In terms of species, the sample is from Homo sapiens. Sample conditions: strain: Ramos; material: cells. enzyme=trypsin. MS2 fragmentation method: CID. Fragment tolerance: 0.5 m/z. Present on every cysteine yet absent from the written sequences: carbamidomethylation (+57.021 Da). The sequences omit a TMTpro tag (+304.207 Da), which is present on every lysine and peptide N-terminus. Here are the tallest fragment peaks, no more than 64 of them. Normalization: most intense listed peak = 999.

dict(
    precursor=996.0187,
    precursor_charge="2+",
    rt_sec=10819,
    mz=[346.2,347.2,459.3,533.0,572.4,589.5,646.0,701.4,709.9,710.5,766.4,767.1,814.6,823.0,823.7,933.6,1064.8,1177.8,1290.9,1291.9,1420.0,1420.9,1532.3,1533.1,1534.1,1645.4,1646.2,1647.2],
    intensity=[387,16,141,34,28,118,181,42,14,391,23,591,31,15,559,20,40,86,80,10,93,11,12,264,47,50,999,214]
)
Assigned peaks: 346.2 [y(3)], 459.3 [y(4)], 701.4 [y(6)], 814.6 [y(7)], 933.6 [b(6)], 1064.8 [b(7)], 1177.8 [b(8)], 1290.9 [b(9)], 1420.0 [b(10)], 1533.1 [b(11)], 1646.2 [b(12)], 1291.9 [b(9) isotope], 1420.9 [b(10) isotope], 1534.1 [b(11) isotope], 1647.2 [b(12) isotope]
Best match: IDGVEDMLLELLPDD (0.99)
Modified residues: only the fixed ones; Monoisotopic mass: 1990.0141 Da; Error: +4.4 ppm; Matched intensity: 55%; Bonds covered: 7 of 14; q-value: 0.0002; Protein: T-cell leukemia/lymphoma protein 1A (TCL1A, P56279); Residues: 100-114; Species: Homo sapiens; Measured neutral mass: 1990.023 Da